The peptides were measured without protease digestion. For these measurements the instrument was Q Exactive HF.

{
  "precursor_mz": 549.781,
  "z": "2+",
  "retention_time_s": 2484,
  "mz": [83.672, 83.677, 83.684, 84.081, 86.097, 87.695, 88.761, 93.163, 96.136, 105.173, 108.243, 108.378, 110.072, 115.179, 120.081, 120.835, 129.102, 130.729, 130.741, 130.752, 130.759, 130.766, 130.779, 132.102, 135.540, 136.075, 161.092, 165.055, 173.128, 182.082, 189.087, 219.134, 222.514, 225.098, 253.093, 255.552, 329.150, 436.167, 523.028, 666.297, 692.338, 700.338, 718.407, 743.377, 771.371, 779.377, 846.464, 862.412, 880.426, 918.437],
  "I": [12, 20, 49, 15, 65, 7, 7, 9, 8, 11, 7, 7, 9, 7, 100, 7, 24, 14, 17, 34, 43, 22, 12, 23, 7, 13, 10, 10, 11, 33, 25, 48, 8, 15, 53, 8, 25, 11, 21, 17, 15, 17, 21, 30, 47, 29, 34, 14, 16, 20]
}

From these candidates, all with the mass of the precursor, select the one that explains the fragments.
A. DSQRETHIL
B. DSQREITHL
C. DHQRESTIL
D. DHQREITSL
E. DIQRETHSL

D: DHQREITSL.

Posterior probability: 99%
Assigned peaks: 86.097 imm(L/I), 110.072 imm(H), 132.102 y1, 219.134 y2, 225.098 a2, 253.093 b2, 666.297 b5, 718.407 y6, 779.377 b6, 846.464 y7, 862.412 b7-H2O, 880.426 b7